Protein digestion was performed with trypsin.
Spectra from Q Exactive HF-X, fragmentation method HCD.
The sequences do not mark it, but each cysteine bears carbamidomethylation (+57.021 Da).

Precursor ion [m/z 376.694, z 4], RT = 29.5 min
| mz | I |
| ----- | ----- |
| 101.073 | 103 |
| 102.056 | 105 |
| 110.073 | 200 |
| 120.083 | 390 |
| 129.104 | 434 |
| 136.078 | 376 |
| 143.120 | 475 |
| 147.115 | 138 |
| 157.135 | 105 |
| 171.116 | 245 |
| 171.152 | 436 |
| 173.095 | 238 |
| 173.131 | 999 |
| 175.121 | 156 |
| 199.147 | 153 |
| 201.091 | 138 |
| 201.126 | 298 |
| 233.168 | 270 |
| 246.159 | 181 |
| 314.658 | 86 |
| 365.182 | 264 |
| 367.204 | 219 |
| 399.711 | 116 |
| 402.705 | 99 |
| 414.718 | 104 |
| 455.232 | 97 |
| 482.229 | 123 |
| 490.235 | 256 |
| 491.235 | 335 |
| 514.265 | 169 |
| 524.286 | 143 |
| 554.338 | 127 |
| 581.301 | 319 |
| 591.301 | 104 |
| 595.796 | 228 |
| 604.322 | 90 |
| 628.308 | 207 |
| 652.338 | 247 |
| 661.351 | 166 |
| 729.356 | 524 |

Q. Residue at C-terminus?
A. Arginine (R)

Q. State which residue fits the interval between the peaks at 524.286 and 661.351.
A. That is a gap of 137.065, so it matches histidine (H) (residue mass 137.059).

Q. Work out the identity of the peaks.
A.
- F immonium, 120.083
- Y immonium, 136.078
- y_9^2, 595.796
- H immonium, 110.073
- y_8^2, 514.265
- y_5, 661.351
- y_1, 175.121
- y_4, 524.286
- b_8-NH3^2, 482.229
- y_6^2, 399.711
- E immonium, 102.056
- a_2, 157.135
- Q immonium, 101.073

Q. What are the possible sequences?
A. LAEYTQHHFTTR
Posterior probability: 0.99

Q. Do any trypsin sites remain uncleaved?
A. The peptide contains none.

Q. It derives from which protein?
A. Hydrolase (RAK27_06990, A0AAW9K583, Carnobacterium maltaromaticum), residues 28 to 39.